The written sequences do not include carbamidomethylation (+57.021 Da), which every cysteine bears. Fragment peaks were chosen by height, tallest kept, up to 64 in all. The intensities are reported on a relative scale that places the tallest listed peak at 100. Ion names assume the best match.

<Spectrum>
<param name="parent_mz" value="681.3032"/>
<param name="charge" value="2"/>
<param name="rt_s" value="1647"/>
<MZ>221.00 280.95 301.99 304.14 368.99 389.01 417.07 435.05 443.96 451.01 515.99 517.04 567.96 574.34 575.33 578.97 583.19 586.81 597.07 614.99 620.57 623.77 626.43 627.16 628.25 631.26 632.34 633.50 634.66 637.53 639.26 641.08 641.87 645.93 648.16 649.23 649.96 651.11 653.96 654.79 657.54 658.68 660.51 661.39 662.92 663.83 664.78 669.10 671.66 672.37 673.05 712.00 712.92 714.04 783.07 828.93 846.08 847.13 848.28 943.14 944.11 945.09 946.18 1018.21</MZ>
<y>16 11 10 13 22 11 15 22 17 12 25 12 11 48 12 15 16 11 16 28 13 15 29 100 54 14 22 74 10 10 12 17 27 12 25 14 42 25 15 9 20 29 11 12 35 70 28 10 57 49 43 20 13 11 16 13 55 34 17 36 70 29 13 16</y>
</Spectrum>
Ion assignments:
ion	m/z
y(3)	451.01
b(5)	515.99
b(5) isotope	517.04
y(10)^2+	574.34
y(4)	578.97
y(11)^2+	623.77
y(5)	649.96
prec-H2O^2+	672.37
prec-NH3^2+	673.05
b(7)	712.00
b(8)	783.07
y(7)	846.08
y(7) isotope	847.13
y(9)	1018.21
Suggested sequence: DVEGDPVAQM(ox)ER [99%]
Mods: oxidation on M10 | Chemical formula: C54H88N16O23S | Monoisotopic mass: 1360.5929 Da | Error: -0.8 ppm | Cleavages seen: 7 of 11 | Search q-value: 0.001 | Precursor neutral mass: 1360.592 Da | Order taken from the database: G4-D5, P6-V7, M10-R12

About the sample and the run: Protein digestion was performed with trypsin. Ions fragmented via CID. Fragment tolerance: 0.5 m/z.